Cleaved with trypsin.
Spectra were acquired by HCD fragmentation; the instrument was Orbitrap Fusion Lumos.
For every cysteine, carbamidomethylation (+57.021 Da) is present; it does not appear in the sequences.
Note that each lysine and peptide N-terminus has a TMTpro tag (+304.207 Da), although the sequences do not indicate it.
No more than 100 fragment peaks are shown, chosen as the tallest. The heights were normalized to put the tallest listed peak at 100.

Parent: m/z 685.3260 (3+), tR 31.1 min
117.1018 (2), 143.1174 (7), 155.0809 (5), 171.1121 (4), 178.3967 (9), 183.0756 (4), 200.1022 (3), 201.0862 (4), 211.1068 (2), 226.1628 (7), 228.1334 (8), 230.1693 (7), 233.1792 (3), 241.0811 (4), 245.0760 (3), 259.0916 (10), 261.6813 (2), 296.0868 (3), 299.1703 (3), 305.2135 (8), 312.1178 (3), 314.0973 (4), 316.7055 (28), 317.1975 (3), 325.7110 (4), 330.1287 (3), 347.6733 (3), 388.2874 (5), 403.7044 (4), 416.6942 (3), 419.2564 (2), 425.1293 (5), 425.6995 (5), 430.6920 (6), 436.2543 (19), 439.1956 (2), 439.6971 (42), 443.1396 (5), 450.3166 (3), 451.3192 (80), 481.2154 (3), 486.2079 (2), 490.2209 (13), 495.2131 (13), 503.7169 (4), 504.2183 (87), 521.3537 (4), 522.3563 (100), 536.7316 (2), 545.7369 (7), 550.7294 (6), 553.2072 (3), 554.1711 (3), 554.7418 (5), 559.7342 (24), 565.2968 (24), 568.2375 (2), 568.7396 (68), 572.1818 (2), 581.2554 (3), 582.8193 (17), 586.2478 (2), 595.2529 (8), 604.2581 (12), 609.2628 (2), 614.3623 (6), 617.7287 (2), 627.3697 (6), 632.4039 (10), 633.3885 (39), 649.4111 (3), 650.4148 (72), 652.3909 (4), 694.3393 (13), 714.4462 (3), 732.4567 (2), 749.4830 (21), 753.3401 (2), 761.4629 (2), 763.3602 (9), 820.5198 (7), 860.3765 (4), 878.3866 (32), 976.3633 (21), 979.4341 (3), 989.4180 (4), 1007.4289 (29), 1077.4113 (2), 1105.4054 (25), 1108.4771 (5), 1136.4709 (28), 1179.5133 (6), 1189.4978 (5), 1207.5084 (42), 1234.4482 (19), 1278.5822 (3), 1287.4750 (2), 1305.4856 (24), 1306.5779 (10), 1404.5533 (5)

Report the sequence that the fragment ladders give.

The neutral mass calculated from the precursor m/z 685.3260 and charge 3+ is 2052.956 Da.

y series read C-terminus first; origin at water plus a proton (19.018):
y1 451.3192: +432.3014 = K(+304.21)
y2 522.3563: +71.0371 = A
y3 650.4148: +128.0585 = Q
y4 749.4830: +99.0682 = V
y5 820.5198: +71.0368 = A
The gap from the last y ion to the whole peptide (MH+) is 1233.44, which corresponds to an unresolved gap

The b-ion series, read from the N-terminus, with a start of 1.007 (one proton):
b1 436.2543: +435.2470 = M with the terminal +304.21
b2 565.2968: +129.0425 = E
b3 694.3393: +129.0425 = E
b ion 976.3633: +282.0240 = an unresolved gap
b ion 1105.4054: +129.0421 = E
b ion 1234.4482: +129.0428 = E
b ion 1305.4856: +71.0374 = A
b ion 1404.5533: +99.0677 = V
Last b -> MH+ - H2O (whole peptide): 631.40 = an unresolved gap

Putting the steps together: MEE<gap 282.0240>EEAVQAK. This is not a full sequence.

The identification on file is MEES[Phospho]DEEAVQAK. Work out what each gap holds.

282.0240: S[Phospho]D, 282.025 by calculation
Peptide mass: 2052.957 Da (calculated).

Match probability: 99%
Peak labels: int(AV-28) = 143.1174, int(AV) = 171.1121, int(EA-18) = 183.0756, int(QA) = 200.1022, int(EA) = 201.0862, y1^2 = 226.1628, int(VQ) = 228.1334, int(EE-18) = 241.0811, int(DE) = 245.0760, int(EE) = 259.0916, y2^2 = 261.6813, int(AVQ) = 299.1703, tag ion = 305.2135, int(EEA-18) = 312.1178, y3-17^2 = 317.1975, y3^2 = 325.7110, int(EEA) = 330.1287, b1 = 436.2543, y1 = 451.3192, y2 = 522.3563, b2 = 565.2968, y3-18 = 632.4039, y3-17 = 633.3885, y3 = 650.4148, b3 = 694.3393, y4-17 = 732.4567, y4 = 749.4830, b4-98 = 763.3602, y5 = 820.5198, b5-98 = 878.3866, b5 = 976.3633, b6-98 = 1007.4289, a6 = 1077.4113, b6 = 1105.4054, b7-98 = 1136.4709, b8-98 = 1207.5084, b7 = 1234.4482, b8-18 = 1287.4750, b8 = 1305.4856, b9-98 = 1306.5779, b9 = 1404.5533